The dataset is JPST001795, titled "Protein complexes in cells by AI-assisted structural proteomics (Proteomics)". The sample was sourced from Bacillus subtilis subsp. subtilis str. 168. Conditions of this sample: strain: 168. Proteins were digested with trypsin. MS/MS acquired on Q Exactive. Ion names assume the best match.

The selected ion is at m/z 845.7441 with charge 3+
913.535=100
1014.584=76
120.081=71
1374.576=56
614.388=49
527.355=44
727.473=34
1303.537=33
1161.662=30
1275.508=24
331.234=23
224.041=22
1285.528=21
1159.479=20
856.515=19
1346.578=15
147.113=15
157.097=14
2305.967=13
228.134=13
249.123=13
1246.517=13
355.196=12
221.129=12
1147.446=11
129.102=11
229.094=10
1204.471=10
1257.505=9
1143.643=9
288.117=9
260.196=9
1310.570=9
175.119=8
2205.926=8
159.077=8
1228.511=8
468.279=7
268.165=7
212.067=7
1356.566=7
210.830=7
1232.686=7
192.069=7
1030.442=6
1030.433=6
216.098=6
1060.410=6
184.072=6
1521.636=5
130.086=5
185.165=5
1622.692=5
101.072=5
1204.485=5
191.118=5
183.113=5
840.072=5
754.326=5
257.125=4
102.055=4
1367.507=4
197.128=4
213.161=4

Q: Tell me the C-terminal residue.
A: It is lysine (K).

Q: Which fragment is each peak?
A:
| m/z | ion |
|---|---|
| 101.07 | Q immonium |
| 102.06 | E immonium |
| 120.08 | F immonium |
| 129.10 | a2 |
| 130.09 | y1-NH3 |
| 147.11 | y1 |
| 157.10 | b2 |
| 159.08 | int. TG |
| 197.13 | int. PV |
| 216.10 | int. SGA |
| 221.13 | int. FT-CO |
| 228.13 | b3 |
| 249.12 | int. FT |
| 257.13 | int. GAQ |
| 260.20 | y2 |
| 268.17 | int. PVA |
| 288.12 | int. TGE |
| 331.23 | y3 |
| 355.20 | int. SPVA |
| 527.36 | y5 |
| 614.39 | y6 |
| 727.47 | y7 |
| 754.33 | b7 |
| 840.07 | p-NH3(3+) |
| 856.52 | y8 |
| 913.54 | y9 |
| 1014.58 | y10 |
| 1030.44 | b9 |
| 1143.64 | y11-H2O |
| 1159.48 | b10 |
| 1161.66 | y11 |
| 1228.51 | b11-H2O |
| 1232.69 | y12 |
| 1246.52 | b11 |
| 1285.53 | b12-H2O |
| 1303.54 | b12 |
| 1310.57 | b13-CH4SO |
| 1346.58 | a13 |
| 1356.57 | b13-H2O |
| 1374.58 | b13 |
| 1521.64 | b14 |
| 1622.69 | b15 |

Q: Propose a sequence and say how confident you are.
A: VGAQNM(ox)HFEESGAFTGEISPVALK
Match probability: 0.98
Lower-ranked matches: none in contention

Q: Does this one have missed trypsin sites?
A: Missed cleavages: none.